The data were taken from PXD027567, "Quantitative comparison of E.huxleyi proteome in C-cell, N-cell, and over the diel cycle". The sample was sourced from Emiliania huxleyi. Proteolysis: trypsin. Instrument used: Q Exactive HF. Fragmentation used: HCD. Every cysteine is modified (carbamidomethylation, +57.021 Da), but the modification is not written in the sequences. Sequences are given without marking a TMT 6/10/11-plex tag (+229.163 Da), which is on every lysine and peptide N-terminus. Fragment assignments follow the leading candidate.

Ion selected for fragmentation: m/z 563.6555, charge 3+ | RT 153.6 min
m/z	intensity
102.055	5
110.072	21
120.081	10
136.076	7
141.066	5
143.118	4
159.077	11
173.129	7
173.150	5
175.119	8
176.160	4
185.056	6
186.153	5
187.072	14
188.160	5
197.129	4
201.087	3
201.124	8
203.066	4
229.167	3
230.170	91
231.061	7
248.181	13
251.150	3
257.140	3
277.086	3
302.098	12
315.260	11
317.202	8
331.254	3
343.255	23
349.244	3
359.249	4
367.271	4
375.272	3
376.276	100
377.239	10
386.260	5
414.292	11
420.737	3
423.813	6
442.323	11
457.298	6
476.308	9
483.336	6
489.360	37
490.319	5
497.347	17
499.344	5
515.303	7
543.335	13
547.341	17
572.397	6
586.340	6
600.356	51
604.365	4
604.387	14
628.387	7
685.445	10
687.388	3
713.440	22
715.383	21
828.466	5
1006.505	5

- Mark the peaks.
  376.276 y1 +K; 489.360 y2 +I; 604.387 y3 +D; 343.255 b1 +L; 414.292 b2 +A; 543.335 b3 +E; 600.356 b4 +G; 713.440 b5 +L; 359.249 y1-NH3; 315.260 a1; 685.445 a5; 302.098 int ADD; 102.055 E immonium; 230.170 cleaved tag

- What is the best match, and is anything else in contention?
  LAEGLADDADIK
Conf.: 99%